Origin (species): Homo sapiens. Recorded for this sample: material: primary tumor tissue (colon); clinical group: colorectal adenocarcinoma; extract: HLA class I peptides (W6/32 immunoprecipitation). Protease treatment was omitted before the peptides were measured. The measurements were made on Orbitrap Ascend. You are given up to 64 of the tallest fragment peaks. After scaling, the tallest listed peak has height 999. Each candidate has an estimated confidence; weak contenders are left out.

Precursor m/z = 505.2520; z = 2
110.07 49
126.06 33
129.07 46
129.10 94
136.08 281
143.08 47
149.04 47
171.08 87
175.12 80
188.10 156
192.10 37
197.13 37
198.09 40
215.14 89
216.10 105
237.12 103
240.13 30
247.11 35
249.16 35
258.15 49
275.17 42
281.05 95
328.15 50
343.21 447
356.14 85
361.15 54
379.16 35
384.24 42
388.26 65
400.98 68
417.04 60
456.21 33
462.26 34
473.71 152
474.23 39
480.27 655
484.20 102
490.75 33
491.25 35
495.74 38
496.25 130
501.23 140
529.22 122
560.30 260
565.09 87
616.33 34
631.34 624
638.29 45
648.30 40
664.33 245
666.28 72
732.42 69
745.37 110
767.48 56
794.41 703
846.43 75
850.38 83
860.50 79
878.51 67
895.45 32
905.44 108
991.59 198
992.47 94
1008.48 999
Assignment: NTYAGDLQK
Confidence: very strong
PTMs: none
Calculated mass: 1008.4876 Da
Precursor mass error: +1.8 ppm
Explained intensity: 33%
Measured neutral mass: 1008.489 Da
What each peak is:
129.10,y1-H2O
136.08,imm(Y)
188.10,a2
198.09,b2-H2O
216.10,b2
258.15,y2-NH3
275.17,y2
361.15,b3-H2O
379.16,b3
388.26,y3
496.25,parent-H2O^2+
560.30,y5
631.34,y6
794.41,y7
895.45,y8